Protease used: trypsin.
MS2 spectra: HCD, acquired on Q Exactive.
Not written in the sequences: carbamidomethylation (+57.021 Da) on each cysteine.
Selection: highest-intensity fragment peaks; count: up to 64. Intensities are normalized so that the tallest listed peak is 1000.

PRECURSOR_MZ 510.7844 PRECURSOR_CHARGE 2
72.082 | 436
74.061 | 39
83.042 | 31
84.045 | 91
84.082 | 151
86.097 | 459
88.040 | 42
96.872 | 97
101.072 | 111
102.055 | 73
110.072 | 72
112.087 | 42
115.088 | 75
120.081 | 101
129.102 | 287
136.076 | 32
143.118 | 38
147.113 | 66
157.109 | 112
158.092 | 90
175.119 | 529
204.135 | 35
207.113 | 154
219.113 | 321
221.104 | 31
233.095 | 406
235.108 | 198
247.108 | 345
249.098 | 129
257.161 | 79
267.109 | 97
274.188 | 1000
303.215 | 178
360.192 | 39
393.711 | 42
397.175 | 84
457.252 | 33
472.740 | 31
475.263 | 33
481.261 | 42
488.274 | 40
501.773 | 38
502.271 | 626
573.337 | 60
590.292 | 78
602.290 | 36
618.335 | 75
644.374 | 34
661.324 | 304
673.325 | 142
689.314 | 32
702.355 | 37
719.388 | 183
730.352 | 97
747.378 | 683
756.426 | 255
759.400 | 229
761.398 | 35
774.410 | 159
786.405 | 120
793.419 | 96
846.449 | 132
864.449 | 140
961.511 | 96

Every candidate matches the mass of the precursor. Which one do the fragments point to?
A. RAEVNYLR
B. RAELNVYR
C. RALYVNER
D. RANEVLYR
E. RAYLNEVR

E, namely RAYLNEVR.

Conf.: secure, 99%
Assignments: 274.188 y2, 747.378 b6, 502.271 prec-17^2, 175.119 y1, 86.097 imm L/I, 72.082 imm V, 235.108 int. AY, 719.388 a6, 207.113 int. AY-28, 864.449 y7, 846.449 b7, 157.109 y1-18, 730.352 b6-17, 793.419 y6, 84.045 imm E-18, 158.092 y1-17, 257.161 y2-17, 618.335 b5, 102.055 imm E, 112.087 imm R-17, 501.773 prec-18^2, 136.076 imm Y